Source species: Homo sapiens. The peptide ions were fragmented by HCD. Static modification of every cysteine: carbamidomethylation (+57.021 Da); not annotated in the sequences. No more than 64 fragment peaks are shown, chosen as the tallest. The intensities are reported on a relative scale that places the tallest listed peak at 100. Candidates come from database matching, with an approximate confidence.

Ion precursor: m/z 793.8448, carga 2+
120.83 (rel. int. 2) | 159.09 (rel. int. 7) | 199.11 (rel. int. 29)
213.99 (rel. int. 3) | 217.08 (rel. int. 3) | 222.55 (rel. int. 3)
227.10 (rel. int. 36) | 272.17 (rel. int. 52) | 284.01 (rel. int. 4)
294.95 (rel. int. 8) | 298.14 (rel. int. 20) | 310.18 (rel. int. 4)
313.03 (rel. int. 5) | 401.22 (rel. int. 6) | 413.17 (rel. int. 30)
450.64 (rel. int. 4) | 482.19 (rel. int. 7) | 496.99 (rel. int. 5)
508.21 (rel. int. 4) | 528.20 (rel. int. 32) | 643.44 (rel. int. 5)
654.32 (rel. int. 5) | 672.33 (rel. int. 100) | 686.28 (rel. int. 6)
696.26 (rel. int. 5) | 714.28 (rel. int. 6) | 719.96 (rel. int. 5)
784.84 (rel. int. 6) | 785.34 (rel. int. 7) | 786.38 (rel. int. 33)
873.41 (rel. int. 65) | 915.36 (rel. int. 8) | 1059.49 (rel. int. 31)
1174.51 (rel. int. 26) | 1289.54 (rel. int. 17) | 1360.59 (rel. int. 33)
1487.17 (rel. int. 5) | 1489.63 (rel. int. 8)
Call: PEADDWSNPSSEPR [secure]
Molecular formula: C66H95N19O27; Precursor mass error: +6.7 ppm; Backbone bonds with an ion: 10 of 13; Protein: [Pyruvate dehydrogenase (acetyl-transferring)] kinase isozyme 3, mitochondrial (PDK3, Q15120); Position in protein: 384-397; Observed mass: 1585.675 Da
Annotated peaks: 159.09: immonium W; 199.11: a_2; 217.08: int SE; 227.10: b_2; 272.17: y_2; 298.14: b_3; 401.22: y_3; 413.17: b_4; 528.20: b_5; 654.32: y_6-H2O; 672.33: y_6; 686.28: a_6; 696.26: b_6-H2O; 714.28: b_6; 784.84: parent-H2O++; 785.34: parent-H2O++ iso1; 786.38: y_7; 873.41: y_8; 915.36: b_8; 1059.49: y_9; 1174.51: y_10; 1289.54: y_11; 1360.59: y_12; 1489.63: y_13